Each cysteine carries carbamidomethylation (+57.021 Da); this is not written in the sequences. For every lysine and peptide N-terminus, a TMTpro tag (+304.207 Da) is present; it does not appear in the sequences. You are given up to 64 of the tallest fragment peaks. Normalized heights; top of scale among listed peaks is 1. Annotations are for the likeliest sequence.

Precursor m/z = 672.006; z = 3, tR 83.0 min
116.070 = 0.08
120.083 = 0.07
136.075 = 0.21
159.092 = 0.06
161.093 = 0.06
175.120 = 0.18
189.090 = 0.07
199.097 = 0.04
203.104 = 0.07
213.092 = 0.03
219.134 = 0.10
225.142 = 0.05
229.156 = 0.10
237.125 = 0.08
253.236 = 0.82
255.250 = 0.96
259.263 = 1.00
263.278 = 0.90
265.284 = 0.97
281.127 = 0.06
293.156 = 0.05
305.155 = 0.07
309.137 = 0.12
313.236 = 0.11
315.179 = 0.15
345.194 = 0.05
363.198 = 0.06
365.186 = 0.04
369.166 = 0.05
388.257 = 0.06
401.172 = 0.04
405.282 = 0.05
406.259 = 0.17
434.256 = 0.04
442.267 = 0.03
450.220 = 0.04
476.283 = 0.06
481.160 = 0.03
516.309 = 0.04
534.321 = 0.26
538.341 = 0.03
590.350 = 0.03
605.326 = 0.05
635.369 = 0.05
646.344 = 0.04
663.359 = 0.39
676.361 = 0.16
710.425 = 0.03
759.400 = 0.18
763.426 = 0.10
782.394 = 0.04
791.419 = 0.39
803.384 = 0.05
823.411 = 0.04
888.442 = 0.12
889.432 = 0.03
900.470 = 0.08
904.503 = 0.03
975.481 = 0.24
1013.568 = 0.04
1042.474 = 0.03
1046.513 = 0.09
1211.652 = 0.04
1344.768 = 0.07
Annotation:
y1: 175.120
y3: 363.198
b1: 406.259
y4: 476.283
b2-18: 516.309
b2: 534.321
y5: 605.326
a3: 635.369
b3-17: 646.344
b3: 663.359
y6: 676.361
y7-64: 759.400
a4: 763.426
b4: 791.419
y8-64: 888.442
b5: 904.503
y10-64: 1046.513
Ranked matches:
* TQEQLASEM[Oxidation]AELTSR (confident)
Molecular formula: C76[13C]7H141N21[15N]2O32S
Calculated mass: 2013.0009 Da
Bonds covered: 10 of 14
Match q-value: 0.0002
Precursor neutral mass: 2012.996 Da

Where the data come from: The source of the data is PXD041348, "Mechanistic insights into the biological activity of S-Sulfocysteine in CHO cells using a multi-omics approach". The sample comes from Cricetulus griseus. Conditions of this sample: run type: fraction series; strain: CHO-K1 GS; material: cells; extract: tryptic peptides, high pH reversed-phase fraction; fraction: fraction 2. Digestion protease: trypsin. Data were collected on timsTOF Pro.